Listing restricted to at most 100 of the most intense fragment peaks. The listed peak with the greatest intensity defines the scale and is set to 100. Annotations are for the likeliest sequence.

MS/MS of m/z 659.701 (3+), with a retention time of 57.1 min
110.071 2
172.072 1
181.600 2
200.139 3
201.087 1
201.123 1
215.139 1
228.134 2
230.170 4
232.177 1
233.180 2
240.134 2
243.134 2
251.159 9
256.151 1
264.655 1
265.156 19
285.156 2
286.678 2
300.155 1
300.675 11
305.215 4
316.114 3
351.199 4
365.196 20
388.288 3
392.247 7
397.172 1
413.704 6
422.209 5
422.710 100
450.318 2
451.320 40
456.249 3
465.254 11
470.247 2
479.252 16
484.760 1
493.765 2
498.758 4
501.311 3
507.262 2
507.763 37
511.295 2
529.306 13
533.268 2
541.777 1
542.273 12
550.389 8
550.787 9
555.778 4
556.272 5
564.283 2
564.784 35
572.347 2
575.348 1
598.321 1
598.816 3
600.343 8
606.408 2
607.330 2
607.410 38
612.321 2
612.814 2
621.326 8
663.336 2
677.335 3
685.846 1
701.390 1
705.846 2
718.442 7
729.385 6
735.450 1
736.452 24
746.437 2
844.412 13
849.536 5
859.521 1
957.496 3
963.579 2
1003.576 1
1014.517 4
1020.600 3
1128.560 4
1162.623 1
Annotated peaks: [(451.32, "y1"), (550.39, "y2"), (607.41, "y3"), (736.45, "y4"), (849.54, "y5"), (963.58, "y6"), (1020.60, "y7"), (392.25, "b1"), (529.31, "b2"), (265.16, "b2++"), (600.34, "b3"), (300.68, "b3++"), (729.39, "b4"), (365.20, "b4++"), (844.41, "b5"), (422.71, "b5++"), (957.50, "b6"), (479.25, "b6++"), (1014.52, "b7"), (507.76, "b7++"), (1128.56, "b8"), (564.78, "b8++"), (621.33, "b9++"), (685.85, "b10++"), (718.44, "y4-H2O"), (1003.58, "y7-NH3"), (511.30, "b2-H2O"), (256.15, "b2-H2O++"), (413.70, "b5-H2O++"), (470.25, "b6-H2O++"), (498.76, "b7-H2O++"), (555.78, "b8-H2O++"), (556.27, "b8-NH3++"), (612.32, "b9-H2O++"), (612.81, "b9-NH3++"), (677.34, "b10-NH3++"), (705.85, "b11-NH3++"), (501.31, "a2"), (572.35, "a3"), (701.39, "a4"), (172.07, "internal-GN"), (200.14, "internal-NL-CO"), (201.09, "internal-AE"), (215.14, "internal-LE-CO"), (228.13, "internal-NL"), (243.13, "internal-LE"), (285.16, "internal-LGN"), (300.16, "internal-LEG"), (316.11, "internal-AED"), (110.07, "immonium H"), (305.22, "tag ion")]
Assignment: (+304.21)-SHAEDLGNLEGVK(+304.21), 99%
Modified residues: a TMTpro tag on the N-terminus and a TMTpro tag on K13; Chemical formula: C73[13C]14H143N19[15N]4O28; Calculated monoisotopic mass: 1976.0824 Da; Matched intensity: 83%; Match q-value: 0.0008; Neutral mass: 1976.081 Da; Order not shown by the fragments: none

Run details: Sample origin: Mus musculus. Sample conditions: material: liver; mixed channels: liver from 8 mouse strains (129S1/SvImJ, A/J, C57BL/6J, CAST/EiJ, NOD/ShiLtJ, NZO/HlLtJ, PWK/PhJ, WSB/EiJ). The sample was digested using trypsin. Fragmentation was carried out by HCD, with Orbitrap Eclipse as the instrument.